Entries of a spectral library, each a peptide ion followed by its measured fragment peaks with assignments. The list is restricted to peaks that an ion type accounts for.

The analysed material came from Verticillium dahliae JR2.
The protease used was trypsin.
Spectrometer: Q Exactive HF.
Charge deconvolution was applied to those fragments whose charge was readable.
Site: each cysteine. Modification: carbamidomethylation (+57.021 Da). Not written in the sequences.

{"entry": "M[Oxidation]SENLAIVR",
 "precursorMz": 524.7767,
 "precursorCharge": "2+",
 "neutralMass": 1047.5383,
 "ions": [[84.045, 6, "immonium E-H2O"], [86.097, 44, "immonium L/I"], [102.055, 9, "immonium E"], [171.077, 21, "b2-CH4SO+"], [175.119, 61, "y1+"], [207.081, 29, "a2+"], [235.075, 36, "b2+"], [257.160, 7, "y2-NH3+"], [274.188, 31, "y2+"], [300.118, 15, "b3-CH4SO+"], [364.117, 15, "b3+"], [387.271, 52, "y3+"], [458.309, 100, "y4+"], [571.394, 64, "y5+"], [668.406, 7, "y6-NH3+"], [685.438, 91, "y6+"], [814.483, 51, "y7+"], [901.515, 35, "y8+"]]}
Est. probability: 99%

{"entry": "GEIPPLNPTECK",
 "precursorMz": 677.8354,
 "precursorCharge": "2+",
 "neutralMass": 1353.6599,
 "ions": [[129.103, 10, "y1-H2O+"], [130.086, 2, "y1-NH3+"], [147.113, 5, "y1+"], [159.076, 6, "a2+"], [183.150, 6, "internal IP-CO"], [187.072, 14, "b2+"], [211.145, 2, "internal IP"], [272.160, 8, "a3+"], [290.115, 2, "y2-NH3+"], [300.157, 2, "b3+"], [307.143, 13, "y2+"], [325.188, 2, "internal PLN"], [422.239, 6, "internal PPLN"], [634.289, 14, "y5+"], [748.331, 7, "y6+"], [861.414, 2, "y7+"], [958.468, 33, "y8+"], [1055.521, 100, "y9+"]]}
Est. probability: 99%